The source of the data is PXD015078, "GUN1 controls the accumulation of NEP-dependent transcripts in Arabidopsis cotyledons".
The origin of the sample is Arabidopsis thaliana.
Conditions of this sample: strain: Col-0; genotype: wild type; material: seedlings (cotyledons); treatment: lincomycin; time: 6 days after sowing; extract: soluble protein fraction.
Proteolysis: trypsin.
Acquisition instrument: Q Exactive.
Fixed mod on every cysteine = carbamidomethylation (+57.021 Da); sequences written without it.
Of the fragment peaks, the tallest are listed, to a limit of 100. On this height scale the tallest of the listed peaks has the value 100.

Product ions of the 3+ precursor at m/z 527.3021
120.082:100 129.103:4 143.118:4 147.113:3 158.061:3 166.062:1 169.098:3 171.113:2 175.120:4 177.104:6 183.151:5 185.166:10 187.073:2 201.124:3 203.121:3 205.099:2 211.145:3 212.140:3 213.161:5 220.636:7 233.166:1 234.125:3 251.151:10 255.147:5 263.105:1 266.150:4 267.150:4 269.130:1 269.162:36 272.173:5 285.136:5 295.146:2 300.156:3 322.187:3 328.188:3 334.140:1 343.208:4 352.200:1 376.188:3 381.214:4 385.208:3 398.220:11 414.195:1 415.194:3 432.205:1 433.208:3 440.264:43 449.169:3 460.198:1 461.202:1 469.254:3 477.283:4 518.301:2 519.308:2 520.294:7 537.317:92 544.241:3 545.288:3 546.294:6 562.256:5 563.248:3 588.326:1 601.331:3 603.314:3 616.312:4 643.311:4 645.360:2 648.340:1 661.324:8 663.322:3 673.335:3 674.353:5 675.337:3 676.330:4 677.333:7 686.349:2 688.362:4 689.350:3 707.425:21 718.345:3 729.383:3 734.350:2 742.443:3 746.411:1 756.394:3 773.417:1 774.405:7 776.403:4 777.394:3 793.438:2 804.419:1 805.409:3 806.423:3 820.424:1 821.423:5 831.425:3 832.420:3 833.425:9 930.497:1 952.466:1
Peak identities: y(1) +R = 175.120 | y(2) +P = 272.173 | y(3) +A = 343.208 | y(4) +P = 440.264 | y(4)^2 = 220.636 | y(5) +P = 537.317 | y(5)^2 = 269.162 | y(7) +GI = 707.425 | b(2) +VL = 213.161 | b(5) +GEF = 546.294 | b(6) +D = 661.324 | b(7) +L = 774.405 | b(9) +VG = 930.497 | y(2)-NH3 = 255.147 | y(5)-NH3 = 520.294 | b(4)-H2O = 381.214 | b(6)-H2O = 643.311 | b(7)-H2O = 756.394 | a(2) = 185.166 | a(5) = 518.301 | a(7) = 746.411 | int LG-CO = 143.118 | int PA = 169.098 | int LG = 171.113 | int IP-CO = 183.151 | int GE = 187.073 | int IP = 211.145 | int FD = 263.105 | int PPA = 266.150 | int LGE = 300.156 | int DLV = 328.188 | int GEF = 334.140 | int FDL = 376.188 | int DLVG = 385.208 | int GEFD = 449.169 | imm(F) = 120.082
Rank 1: VLGEFDLVGIPPAPR
Conf.: high
Competing matches: -
Formula: C74H118N18O20; Mass error: +4.7 ppm; Cleavages seen: 11 of 14; Order not shown by the fragments: V1-L2, G3-F5